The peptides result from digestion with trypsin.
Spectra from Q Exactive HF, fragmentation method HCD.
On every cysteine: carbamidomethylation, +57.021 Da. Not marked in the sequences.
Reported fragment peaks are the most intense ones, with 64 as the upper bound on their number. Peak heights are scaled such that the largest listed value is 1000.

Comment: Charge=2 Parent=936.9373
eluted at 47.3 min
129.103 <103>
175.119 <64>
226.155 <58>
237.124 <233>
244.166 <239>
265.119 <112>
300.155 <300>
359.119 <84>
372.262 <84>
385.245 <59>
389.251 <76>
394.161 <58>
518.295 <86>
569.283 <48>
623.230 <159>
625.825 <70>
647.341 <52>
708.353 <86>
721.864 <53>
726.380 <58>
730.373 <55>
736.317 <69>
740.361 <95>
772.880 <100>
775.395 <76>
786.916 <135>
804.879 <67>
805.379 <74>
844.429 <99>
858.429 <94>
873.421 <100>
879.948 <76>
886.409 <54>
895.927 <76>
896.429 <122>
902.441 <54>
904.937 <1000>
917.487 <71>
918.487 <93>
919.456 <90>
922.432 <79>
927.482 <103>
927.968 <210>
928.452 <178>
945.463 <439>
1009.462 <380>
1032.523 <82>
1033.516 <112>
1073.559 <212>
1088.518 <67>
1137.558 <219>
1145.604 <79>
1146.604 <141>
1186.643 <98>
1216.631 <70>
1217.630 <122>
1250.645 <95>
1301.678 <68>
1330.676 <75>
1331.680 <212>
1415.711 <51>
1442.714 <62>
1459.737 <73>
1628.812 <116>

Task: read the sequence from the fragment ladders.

The precursor appears at m/z 936.9373 with charge 2+; its neutral mass is 1871.860 Da.

y series, read from the C-terminus, starting from water plus a proton (19.018):
y1 175.119: +156.101 = R
y3 389.251: +214.132 = possibly L/I + T (order not shown)
y4 518.295: +129.044 = E
y5 647.341: +129.046 = E
y6 775.395: +128.054 = Q
y7 922.432: +147.037 = M(+15.99)
y8 1009.462: +87.030 = S
y9 1137.558: +128.096 = K
y10 1250.645: +113.087 = L/I
Beyond the last y ion, up to the whole peptide (MH+): 622.22 = an open gap

b-ion ladder, read starting at the N-terminus, from a single proton (1.007):
b2 265.119: +264.112 = possibly T + Y (order not shown)
b3 394.161: +129.042 = E
b5 623.230: +229.069 = possibly D + N (order not shown)
b6 736.317: +113.087 = L/I

These steps get as far as [gap 264.112]E[gap 229.069]LKSM(ox)QEE[gap 214.132]R, leaving the gaps open. Each L may be isoleucine.

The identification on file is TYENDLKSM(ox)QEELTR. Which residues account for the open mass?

264.112 Da is TY, whose residues add up to 264.111.
229.069 Da is ND, whose residues add up to 229.070.
214.132 Da is LT, whose residues add up to 214.132.
Calculated mass 1871.857 Da; observed 1871.860 Da.

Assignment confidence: 99%
Annotation:
175.119,y1
389.251,y3
518.295,y4
647.341,y5
775.395,y6
922.432,y7
1009.462,y8
1137.558,y9
569.283,y9 2+
1250.645,y10
625.825,y10 2+
740.361,y12 2+
804.879,y13 2+
886.409,y14 2+
265.119,b2
394.161,b3
623.230,b5
736.317,b6
858.429,y7-CH4SO
945.463,y8-CH4SO
1073.559,y9-CH4SO
1186.643,y10-CH4SO
1301.678,y11-CH4SO
1415.711,y12-CH4SO
772.880,y13-CH4SO 2+
237.124,a2
904.937,precursor-CH4SO 2+
359.119,int(END)
805.379,y13 2+ M+1